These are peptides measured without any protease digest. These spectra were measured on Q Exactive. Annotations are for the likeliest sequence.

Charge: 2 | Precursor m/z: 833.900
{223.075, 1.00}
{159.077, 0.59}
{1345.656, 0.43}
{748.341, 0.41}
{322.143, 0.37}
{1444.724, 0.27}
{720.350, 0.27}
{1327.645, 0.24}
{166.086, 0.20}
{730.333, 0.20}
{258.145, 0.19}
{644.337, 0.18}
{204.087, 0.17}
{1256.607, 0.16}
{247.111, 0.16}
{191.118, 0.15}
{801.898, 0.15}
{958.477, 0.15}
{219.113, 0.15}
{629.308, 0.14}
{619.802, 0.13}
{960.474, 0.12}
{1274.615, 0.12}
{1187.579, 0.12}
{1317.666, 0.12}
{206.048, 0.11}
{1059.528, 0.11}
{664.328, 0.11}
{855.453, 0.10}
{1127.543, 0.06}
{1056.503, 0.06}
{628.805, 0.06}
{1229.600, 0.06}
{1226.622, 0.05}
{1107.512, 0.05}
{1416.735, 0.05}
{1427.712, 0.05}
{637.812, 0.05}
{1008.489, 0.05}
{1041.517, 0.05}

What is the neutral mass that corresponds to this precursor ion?
The m/z less the proton mass (1.00728), all multiplied by 2, is 1665.785 Da.

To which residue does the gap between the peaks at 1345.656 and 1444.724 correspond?
The gap is 99.068, which matches valine (V), residue mass 99.068.

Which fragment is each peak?
223.075 is y2; 322.143 is y3; 219.113 is b2; 748.341 is b7; 958.477 is b9; 1059.528 is b10; 1187.579 is b11; 1274.615 is b12; 637.812 is b12 2+; 1345.656 is b13; 1444.724 is b14; 159.077 is y2-CH4SO; 258.145 is y3-CH4SO; 855.453 is y9-CH4SO; 1226.622 is y12-CH4SO; 730.333 is b7-H2O; 1041.517 is b10-H2O; 1256.607 is b12-H2O; 628.805 is b12-H2O 2+; 1327.645 is b13-H2O; 664.328 is b13-H2O 2+; 191.118 is a2; 720.350 is a7; 1317.666 is a13; 1416.735 is a14; 801.898 is parent-CH4SO 2+; 247.111 is internal VM[Oxidation]

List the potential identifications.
{"FATGFSHPLTQSAVM[Oxidation]G": 0.99}

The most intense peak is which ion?
m/z 223.075 is labelled y2, which refers to the last 2 residues (MG), charge 1+.

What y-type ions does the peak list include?
y2 and y3.

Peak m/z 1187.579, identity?
What appears at m/z 1187.579 is b11, namely the first 11 residues (FATGFSHPLTQ), charge 1+.